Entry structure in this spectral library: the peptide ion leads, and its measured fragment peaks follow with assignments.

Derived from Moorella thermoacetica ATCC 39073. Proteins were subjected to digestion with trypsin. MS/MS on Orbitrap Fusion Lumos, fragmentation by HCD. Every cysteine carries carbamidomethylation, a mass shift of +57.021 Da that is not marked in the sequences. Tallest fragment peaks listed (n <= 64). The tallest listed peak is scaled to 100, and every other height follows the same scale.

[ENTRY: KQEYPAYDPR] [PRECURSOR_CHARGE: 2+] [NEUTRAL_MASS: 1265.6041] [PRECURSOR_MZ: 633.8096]
ProductMz                 relative abundance (%)    annotation
110.071                   3
129.103                   11
130.086                   2
136.076                   3                         Y immonium
147.113                   2
158.092                   2                         y1-NH3
169.097                   2                         int(PA)
172.071                   2
175.119                   13                        y1
178.249                   5
186.123                   1
195.113                   2
197.128                   1
205.097                   1
209.140                   2
212.103                   1
212.139                   2
213.124                   1
222.123                   2
229.097                   1
239.150                   2                         b2-H2O
240.134                   4                         b2-NH3
244.165                   1
247.144                   3
254.161                   2                         y2-H2O
255.146                   6                         y2-NH3
257.161                   3                         b2
258.108                   3                         int(QE)
261.124                   1                         int(YP)
263.105                   2
272.172                   100                       y2
358.209                   2                         a3
362.169                   1
368.194                   2                         b3-H2O
386.204                   2                         b3
387.193                   1                         y3
390.233                   1
420.226                   2
421.172                   5                         int(QEY)
447.187                   9                         int(PAYD)
487.192                   1
521.273                   2                         a4
531.258                   2                         b4-H2O
532.244                   2                         b4-NH3
536.240                   1
549.266                   5                         b4
570.340                   2
589.306                   2
610.256                   2
615.324                   3
616.313                   2
654.350                   2
718.353                   8                         y6
767.430                   1
826.450                   1
845.427                   1
849.340                   1
881.418                   4                         y7
911.493                   3
995.445                   9                         b8
1010.451                  6                         y8
1011.472                  1
1029.451                  2
1138.525                  3                         y9
Confidence: 0.99

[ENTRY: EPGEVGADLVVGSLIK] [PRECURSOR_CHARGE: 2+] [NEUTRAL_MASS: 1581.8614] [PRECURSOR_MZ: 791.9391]
ProductMz                 relative abundance (%)    annotation
129.103                   9                         y1-H2O
136.076                   47
147.113                   13                        y1
159.077                   11
170.045                   14
175.119                   11
178.253                   20
181.098                   10
186.087                   35
187.072                   90
187.107                   10
201.124                   20
209.092                   27                        b2-H2O
215.103                   18
229.118                   24
230.077                   10
240.134                   22                        int(GSL-H2O)
249.160                   23
258.145                   9                         int(GSL)
260.196                   9                         y2
277.155                   17
278.114                   32
284.125                   10                        b3
286.140                   21                        int(GEV)
301.115                   28
328.187                   25                        int(DLV)
330.130                   36
343.161                   13                        int(GEVG)
349.151                   25
367.160                   24
375.164                   9
391.198                   18
392.183                   13
395.156                   44                        b4-H2O
400.181                   10
401.169                   15
443.213                   12
447.150                   20
448.223                   12
456.244                   14
460.316                   9                         y4
462.235                   12
464.177                   27
466.234                   10
494.225                   14                        b5-H2O
498.184                   11
514.236                   9
515.208                   20
517.335                   32                        y5
555.315                   10
560.234                   10
577.262                   26
616.403                   31                        y6
628.294                   10
715.472                   16                        y7
774.320                   10
828.556                   15                        y8
943.585                   22                        y9
1014.622                  19                        y10
1071.642                  100                       y11
1170.709                  28                        y12
1183.589                  9
1254.610                  9
1356.787                  9                         y14
Confidence: 0.99

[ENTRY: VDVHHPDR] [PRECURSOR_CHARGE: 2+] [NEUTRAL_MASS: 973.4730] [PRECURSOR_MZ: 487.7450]
ProductMz                 relative abundance (%)    annotation
110.072                   13                        H immonium
129.103                   30
130.087                   11
143.118                   4
147.113                   19
155.082                   7
157.134                   14
158.093                   15                        y1-NH3
169.097                   4
173.092                   5
175.119                   100                       y1
178.253                   4
185.129                   7
187.108                   6                         a2
201.123                   7
204.134                   6
209.140                   4                         int(VH-CO)
215.102                   7                         b2
215.139                   7
226.119                   11                        b4++
227.100                   5
229.123                   7
237.135                   10                        int(VH)
240.135                   5
242.150                   7
244.166                   5
245.125                   6
255.146                   11
257.160                   5
258.099                   5
258.144                   8
260.197                   12
262.151                   17
262.633                   6                         y4++
268.139                   8
269.124                   10
272.136                   7                         y2-H2O
272.172                   5
273.118                   4                         y2-NH3
275.125                   9                         int(HH)
276.162                   7
286.151                   29
290.146                   4                         y2
313.187                   7
319.161                   4
331.162                   16                        y5++
352.162                   6                         int(DVH)
370.172                   4                         y3-NH3
373.209                   17
387.199                   42                        y3
423.236                   8                         a4
438.210                   5                         y7++
451.230                   8                         b4
452.267                   5
469.304                   4
470.278                   19
478.761                   5
479.256                   4
506.245                   5                         y4-H2O
524.258                   41                        y4
560.292                   4
661.315                   12                        y5
875.398                   4
876.391                   7
Confidence: 0.99